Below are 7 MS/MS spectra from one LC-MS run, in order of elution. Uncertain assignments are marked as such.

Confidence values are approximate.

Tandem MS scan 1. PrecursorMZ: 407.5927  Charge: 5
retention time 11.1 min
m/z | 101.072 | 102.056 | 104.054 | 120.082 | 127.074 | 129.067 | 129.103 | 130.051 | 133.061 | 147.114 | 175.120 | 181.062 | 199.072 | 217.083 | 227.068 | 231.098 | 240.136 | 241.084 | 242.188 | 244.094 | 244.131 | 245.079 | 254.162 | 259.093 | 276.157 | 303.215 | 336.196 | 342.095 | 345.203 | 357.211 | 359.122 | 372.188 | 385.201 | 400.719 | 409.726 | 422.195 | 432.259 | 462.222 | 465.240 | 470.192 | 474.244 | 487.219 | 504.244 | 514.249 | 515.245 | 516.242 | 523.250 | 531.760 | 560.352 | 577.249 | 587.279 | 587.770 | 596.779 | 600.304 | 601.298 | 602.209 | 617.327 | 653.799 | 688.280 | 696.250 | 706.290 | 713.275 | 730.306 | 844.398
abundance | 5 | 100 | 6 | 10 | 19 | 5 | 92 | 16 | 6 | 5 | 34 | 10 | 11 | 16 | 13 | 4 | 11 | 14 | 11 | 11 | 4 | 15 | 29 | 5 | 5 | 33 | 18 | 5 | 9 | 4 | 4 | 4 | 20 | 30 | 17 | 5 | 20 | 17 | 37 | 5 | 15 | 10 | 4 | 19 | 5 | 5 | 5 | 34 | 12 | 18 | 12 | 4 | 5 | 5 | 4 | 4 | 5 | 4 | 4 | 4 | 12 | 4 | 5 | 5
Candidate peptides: {"LKDQDQDEDEEEKEKR": "99%"}
Modifications: none; Calculated mass: 2032.9185 Da; Measured neutral mass: 2032.927 Da; Order taken from the database: L1-K2, Q4-D5
Matched peaks: {"175.120": "y1+ +R", "303.215": "y2+ +K", "432.259": "y3+ +E", "560.352": "y4+ +K", "345.203": "y5++ +E", "409.726": "y6++ +E", "474.244": "y7++ +E", "531.760": "y8++ +D", "653.799": "y10++ +DE", "242.188": "b2+ +LK", "357.211": "b3+ +D", "600.304": "b5+ +QD", "422.195": "b7++ +QD", "336.196": "y5-H2O++", "400.719": "y6-H2O++", "465.240": "y7-H2O++", "523.250": "y8-NH3++", "587.279": "y9-H2O++", "587.770": "y9-NH3++", "359.122": "internal DQD", "372.188": "internal KDQ", "487.219": "internal KDQD", "101.072": "immonium Q", "102.056": "immonium E"}

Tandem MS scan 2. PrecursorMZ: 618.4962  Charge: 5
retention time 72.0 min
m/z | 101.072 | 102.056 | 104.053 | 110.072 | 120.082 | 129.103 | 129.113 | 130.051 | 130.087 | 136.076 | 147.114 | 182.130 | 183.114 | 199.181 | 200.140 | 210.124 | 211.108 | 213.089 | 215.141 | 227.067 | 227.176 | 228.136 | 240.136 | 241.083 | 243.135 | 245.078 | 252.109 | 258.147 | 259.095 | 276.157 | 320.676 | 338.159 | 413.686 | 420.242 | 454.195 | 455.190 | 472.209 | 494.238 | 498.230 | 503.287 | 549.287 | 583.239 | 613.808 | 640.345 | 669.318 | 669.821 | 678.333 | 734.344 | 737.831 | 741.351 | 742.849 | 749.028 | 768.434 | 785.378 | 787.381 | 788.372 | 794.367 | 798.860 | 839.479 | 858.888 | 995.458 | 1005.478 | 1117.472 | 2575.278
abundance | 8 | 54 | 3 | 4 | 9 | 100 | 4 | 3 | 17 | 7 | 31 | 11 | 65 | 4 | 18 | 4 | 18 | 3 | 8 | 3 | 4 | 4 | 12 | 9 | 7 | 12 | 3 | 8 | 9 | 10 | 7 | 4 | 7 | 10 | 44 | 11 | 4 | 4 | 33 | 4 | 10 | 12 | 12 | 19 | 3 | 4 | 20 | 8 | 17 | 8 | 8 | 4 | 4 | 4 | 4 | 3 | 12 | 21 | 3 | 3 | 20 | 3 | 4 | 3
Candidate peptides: {"QVEDEKN(deam)SFREQLEEEEEAKHNLEK": "55%", "QVEDEKNSFREQ(deam)LEEEEEAKHNLEK": "40%"}
Measured neutral mass: 3087.445 Da
Matched peaks, assuming the first: {"147.114": "y1+ +K", "276.157": "y2+ +E", "503.287": "y4+ +NL", "640.345": "y5+ +H", "320.676": "y5++", "768.434": "y6+ +K", "839.479": "y7+ +A", "420.242": "y7++", "549.287": "y9++ +EE", "613.808": "y10++ +E", "678.333": "y11++ +E", "742.849": "y12++ +E", "749.028": "y18+++", "787.381": "y19+++ +N(deam)", "228.136": "b2+ +QV", "472.209": "b4+ +ED", "129.103": "y1-H2O+", "130.087": "y1-NH3+", "258.147": "y2-H2O+", "669.318": "y11-H2O++", "669.821": "y11-NH3++", "734.344": "y12-NH3++", "210.124": "b2-H2O+", "211.108": "b2-NH3+", "454.195": "b4-H2O+", "583.239": "b5-H2O+", "413.686": "b7-H2O++", "737.831": "b12-NH3++", "794.367": "b13-NH3++", "858.888": "b14-NH3++", "101.072": "a1+", "200.140": "a2+", "215.141": "internal LE-CO", "227.067": "internal ED-H2O", "241.083": "internal EE-H2O", "243.135": "internal LE", "245.078": "internal ED", "252.109": "internal HN", "259.095": "internal EE", "494.238": "internal HNLE", "102.056": "immonium E", "110.072": "immonium H", "120.082": "immonium F"}

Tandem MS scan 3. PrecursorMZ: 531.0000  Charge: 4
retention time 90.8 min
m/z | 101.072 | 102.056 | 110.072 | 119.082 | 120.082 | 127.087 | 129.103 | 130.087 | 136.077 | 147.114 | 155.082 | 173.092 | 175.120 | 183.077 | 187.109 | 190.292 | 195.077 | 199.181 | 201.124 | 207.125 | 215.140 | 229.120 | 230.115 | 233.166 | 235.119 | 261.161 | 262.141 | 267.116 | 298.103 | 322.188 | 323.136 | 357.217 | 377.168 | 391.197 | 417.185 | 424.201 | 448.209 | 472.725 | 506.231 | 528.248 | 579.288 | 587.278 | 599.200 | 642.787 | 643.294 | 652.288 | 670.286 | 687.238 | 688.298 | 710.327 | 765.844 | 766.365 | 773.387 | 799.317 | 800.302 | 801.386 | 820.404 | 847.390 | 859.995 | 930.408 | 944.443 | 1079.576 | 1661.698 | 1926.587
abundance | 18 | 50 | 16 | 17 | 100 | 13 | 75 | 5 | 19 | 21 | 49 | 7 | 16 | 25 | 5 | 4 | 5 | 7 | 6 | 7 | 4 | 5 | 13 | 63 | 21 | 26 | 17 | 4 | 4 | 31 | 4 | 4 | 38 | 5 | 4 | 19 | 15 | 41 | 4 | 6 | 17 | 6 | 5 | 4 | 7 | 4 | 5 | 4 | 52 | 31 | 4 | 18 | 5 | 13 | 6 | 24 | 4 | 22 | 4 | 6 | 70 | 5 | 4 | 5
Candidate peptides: {"EADFKDLETQPHMQEFR": "99%"}
Modifications: none; Calculated mass: 2119.9633 Da; Measured neutral mass: 2119.971 Da; Order taken from the database: E1-E8, T9-Q10, Q14-E15
Matched peaks: {"175.120": "y1+ +R", "322.188": "y2+ +F", "579.288": "y4+ +QE", "710.327": "y5+ +M", "847.390": "y6+ +H", "424.201": "y6++", "944.443": "y7+ +P", "472.725": "y7++", "587.278": "y9++ +TQ", "528.248": "y8-NH3++", "642.787": "y10-H2O++", "643.294": "y10-NH3++", "183.077": "b2-H2O+", "298.103": "b3-H2O+", "688.298": "b6-H2O+", "801.386": "b7-H2O+", "102.056": "a1+", "173.092": "a2+", "201.124": "internal DL-CO", "207.125": "internal PH-CO", "229.120": "internal DL", "230.115": "internal TQ", "235.119": "internal PH", "357.217": "internal KDL", "391.197": "internal DFK", "101.072": "immonium Q", "110.072": "immonium H", "120.082": "immonium F"}

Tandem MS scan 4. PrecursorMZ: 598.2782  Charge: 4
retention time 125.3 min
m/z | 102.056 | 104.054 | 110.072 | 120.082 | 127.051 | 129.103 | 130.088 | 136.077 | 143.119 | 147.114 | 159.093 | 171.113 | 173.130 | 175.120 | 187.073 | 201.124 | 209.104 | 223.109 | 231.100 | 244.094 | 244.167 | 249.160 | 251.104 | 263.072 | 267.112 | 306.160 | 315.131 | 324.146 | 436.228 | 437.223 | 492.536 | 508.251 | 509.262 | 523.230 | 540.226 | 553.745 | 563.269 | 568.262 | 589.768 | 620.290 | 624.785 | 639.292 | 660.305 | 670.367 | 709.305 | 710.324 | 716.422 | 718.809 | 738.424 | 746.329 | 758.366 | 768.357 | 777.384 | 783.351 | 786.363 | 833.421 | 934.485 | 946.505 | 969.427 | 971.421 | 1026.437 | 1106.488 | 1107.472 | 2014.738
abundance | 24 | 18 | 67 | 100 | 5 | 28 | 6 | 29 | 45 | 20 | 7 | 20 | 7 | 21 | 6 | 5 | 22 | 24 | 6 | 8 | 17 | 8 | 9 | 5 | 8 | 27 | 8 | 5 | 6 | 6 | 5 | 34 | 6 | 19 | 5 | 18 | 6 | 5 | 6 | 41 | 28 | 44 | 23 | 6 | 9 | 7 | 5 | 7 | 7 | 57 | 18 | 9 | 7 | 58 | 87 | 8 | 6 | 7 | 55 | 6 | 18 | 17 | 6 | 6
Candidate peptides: {"AVEHAMFLGDAAAHWYGGAEMR": "99%"}
Modifications: none; Calculated mass: 2389.0732 Da; Measured neutral mass: 2389.084 Da; Order taken from the database: A1-V2, E3-A5, G9-D10, G18-E20
Matched peaks: {"175.120": "y1+ +R", "306.160": "y2+ +M", "563.269": "y5+ +GAE", "620.290": "y6+ +G", "783.351": "y7+ +Y", "969.427": "y8+ +W", "1106.488": "y9+ +H", "553.745": "y9++", "624.785": "y11++ +AA", "660.305": "y12++ +A", "746.329": "y14++ +GD", "171.113": "b2+ +AV", "508.251": "b5+ +EHA", "639.292": "b6+ +M", "786.363": "b7+ +F", "709.305": "y13-NH3++", "768.357": "b7-H2O+", "143.119": "a2+", "758.366": "a7+", "187.073": "internal DA", "209.104": "internal HA", "244.094": "internal GDA", "267.112": "internal EH", "315.131": "internal GDAA", "324.146": "internal HW", "102.056": "immonium E", "104.054": "immonium M", "110.072": "immonium H", "120.082": "immonium F", "136.077": "immonium Y", "159.093": "immonium W"}

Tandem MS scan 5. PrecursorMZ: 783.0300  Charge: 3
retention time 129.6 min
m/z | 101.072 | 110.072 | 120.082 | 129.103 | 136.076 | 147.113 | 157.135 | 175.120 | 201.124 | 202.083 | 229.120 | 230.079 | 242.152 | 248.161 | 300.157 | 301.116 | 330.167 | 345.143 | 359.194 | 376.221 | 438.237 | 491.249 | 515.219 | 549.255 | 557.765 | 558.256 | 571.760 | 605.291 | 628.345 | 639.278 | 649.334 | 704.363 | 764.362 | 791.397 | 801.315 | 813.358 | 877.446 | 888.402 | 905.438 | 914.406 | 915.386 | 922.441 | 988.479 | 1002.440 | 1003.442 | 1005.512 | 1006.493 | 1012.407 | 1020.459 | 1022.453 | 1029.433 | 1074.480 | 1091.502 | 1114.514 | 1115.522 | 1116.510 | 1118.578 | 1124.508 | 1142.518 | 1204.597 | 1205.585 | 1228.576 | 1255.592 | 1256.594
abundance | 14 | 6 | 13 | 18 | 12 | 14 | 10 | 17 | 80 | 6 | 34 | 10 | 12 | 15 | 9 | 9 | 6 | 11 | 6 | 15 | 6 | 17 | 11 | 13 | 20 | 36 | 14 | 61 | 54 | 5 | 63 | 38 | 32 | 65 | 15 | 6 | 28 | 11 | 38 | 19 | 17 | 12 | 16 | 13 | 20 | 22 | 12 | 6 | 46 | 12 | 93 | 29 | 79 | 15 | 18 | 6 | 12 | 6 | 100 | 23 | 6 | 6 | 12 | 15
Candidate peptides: {"DLTDGHFENILADNSVNDQTK at M+1": "90%"}
Modifications: none; Calculated mass: 2345.0771 Da; Measured neutral mass: 2346.068 Da (M+1 peak); Order taken from the database: D1-L2, D4-H6, F7-E8
Matched peaks: {"147.113": "y1+ +K", "248.161": "y2+ +T", "376.221": "y3+ +Q", "491.249": "y4+ +D", "605.291": "y5+ +N", "704.363": "y6+ +V", "791.397": "y7+ +S", "905.438": "y8+ +N", "1020.459": "y9+ +D", "1091.502": "y10+ +A", "1204.597": "y11+ +L", "229.120": "b2+ +DL", "330.167": "b3+ +T", "639.278": "b6+ +DGH", "915.386": "b8+ +FE", "1029.433": "b9+ +N", "515.219": "b9++", "1142.518": "b10+ +I", "571.760": "b10++", "1255.592": "b11+ +L", "129.103": "y1-H2O+", "359.194": "y3-NH3+", "888.402": "y8-NH3+", "1003.442": "y9-NH3+", "1074.480": "y10-NH3+", "1012.407": "b9-NH3+", "1124.508": "b10-H2O+", "813.358": "b15-NH3++", "201.124": "a2+", "202.083": "internal NS", "230.079": "internal DN", "300.157": "internal LAD", "301.116": "internal ADN", "345.143": "internal DQT", "101.072": "immonium Q", "110.072": "immonium H", "120.082": "immonium F", "1256.594": "b11+ isotope"}

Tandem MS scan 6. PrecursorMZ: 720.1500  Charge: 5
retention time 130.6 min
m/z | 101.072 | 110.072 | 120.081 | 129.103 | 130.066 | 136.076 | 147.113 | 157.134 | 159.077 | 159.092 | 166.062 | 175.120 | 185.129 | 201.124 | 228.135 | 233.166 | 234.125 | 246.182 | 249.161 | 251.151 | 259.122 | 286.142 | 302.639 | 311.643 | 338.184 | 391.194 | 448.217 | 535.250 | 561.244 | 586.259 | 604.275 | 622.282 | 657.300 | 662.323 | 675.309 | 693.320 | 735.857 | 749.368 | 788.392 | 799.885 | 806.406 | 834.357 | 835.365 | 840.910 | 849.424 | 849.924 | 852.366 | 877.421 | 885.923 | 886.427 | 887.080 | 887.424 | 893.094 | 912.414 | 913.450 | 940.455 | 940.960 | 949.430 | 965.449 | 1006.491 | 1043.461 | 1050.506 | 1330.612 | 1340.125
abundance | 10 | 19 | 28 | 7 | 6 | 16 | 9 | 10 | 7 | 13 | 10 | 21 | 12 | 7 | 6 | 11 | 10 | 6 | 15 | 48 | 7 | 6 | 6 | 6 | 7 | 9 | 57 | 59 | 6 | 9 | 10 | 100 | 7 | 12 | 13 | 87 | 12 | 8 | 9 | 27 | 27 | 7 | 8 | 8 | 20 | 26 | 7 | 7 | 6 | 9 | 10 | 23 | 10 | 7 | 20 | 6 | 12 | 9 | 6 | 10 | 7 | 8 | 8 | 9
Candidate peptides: {"LHSFESHKDEIFQVQWSPHNETILASSGTDR at M+1": "50%", "LHSFESHKDEIFQVQWSPHN(deam)ETILASSGTDR": "35%", "other": "15%"}
Measured neutral mass: 3595.714 Da (M+1 peak)
Matched peaks, assuming the first: {"175.120": "y1+ +R", "391.194": "y3+ +TD", "448.217": "y4+ +G", "535.250": "y5+ +S", "622.282": "y6+ +S", "311.643": "y6++", "693.320": "y7+ +A", "806.406": "y8+ +L", "749.368": "y14++", "885.923": "y16++ +WS", "877.421": "y23+++", "251.151": "b2+ +LH", "338.184": "b3+ +S", "662.323": "b11++", "735.857": "b12++ +F", "799.885": "b13++ +Q", "849.424": "b14++ +V", "913.450": "b15++ +Q", "1006.491": "b16++ +W", "893.094": "b22+++", "259.122": "y5-H2O++", "604.275": "y6-H2O+", "302.639": "y6-H2O++", "675.309": "y7-H2O+", "788.392": "y8-H2O+", "940.960": "y17-H2O++", "234.125": "b4-H2O++", "840.910": "b14-NH3++", "1330.612": "b22-NH3++", "157.134": "internal LA-CO", "159.077": "internal AS", "185.129": "internal LA", "228.135": "internal QV", "101.072": "immonium Q", "110.072": "immonium H", "120.081": "immonium F", "159.092": "immonium W", "849.924": "b14++ isotope", "886.427": "y16++ isotope"}

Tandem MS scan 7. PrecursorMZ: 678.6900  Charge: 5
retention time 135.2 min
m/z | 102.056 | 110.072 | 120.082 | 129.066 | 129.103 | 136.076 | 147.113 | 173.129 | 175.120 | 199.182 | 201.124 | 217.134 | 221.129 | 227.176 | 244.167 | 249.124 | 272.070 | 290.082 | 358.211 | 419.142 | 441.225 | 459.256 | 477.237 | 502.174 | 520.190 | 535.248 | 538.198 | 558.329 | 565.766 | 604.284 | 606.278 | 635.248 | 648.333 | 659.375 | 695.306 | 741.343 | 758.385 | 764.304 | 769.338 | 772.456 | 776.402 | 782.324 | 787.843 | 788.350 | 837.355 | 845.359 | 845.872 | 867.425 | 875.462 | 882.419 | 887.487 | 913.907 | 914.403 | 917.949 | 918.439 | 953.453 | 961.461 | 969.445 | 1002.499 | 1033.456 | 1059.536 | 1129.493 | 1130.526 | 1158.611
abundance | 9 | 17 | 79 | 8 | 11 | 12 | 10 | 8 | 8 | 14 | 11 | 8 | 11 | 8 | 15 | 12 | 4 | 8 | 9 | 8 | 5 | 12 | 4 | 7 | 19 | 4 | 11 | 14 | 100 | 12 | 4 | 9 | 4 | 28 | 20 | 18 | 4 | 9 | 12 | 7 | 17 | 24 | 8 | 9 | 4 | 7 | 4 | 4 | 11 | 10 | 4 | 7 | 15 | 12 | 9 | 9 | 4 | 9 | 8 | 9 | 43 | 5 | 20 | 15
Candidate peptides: {"EC(cam)FTPFVN(deam)GSFFEHDGQPYC(cam)EVHYHER": "98%"}
Modifications: carbamidomethylation on C2, deamidation on N8 and carbamidomethylation on C20; Calculated mass: 3388.3978 Da; Measured neutral mass: 3388.414 Da; Order taken from the database: E1-C2, F3-T4, V7-H14, G16-Q17, P18-Y19, E21-V22, H25-E26
Matched peaks: {"175.120": "y1+ +R", "441.225": "y3+ +HE", "604.284": "y4+ +Y", "741.343": "y5+ +H", "969.445": "y7+ +EV", "1129.493": "y8+ +C(cam)", "695.306": "y10++ +PY", "787.843": "y12++ +GQ", "845.359": "y13++ +D", "290.082": "b2+ +EC(cam)", "538.198": "b4+ +FT", "635.248": "b5+ +P", "782.324": "b6+ +F", "272.070": "b2-H2O+", "419.142": "b3-H2O+", "520.190": "b4-H2O+", "764.304": "b6-H2O+", "102.056": "a1+", "110.072": "immonium H", "120.082": "immonium F", "136.076": "immonium Y", "788.350": "y12++ isotope"}

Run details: Derived from Homo sapiens. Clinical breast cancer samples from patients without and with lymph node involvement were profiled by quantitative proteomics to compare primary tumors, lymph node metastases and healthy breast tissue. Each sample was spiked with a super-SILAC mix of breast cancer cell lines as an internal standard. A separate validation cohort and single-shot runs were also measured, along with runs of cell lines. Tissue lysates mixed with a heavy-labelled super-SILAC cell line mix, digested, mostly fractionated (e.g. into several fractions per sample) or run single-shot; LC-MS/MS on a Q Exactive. Conditions of this sample: strain: HMEC; material: cell line. Protease used: trypsin. Frag. method: HCD.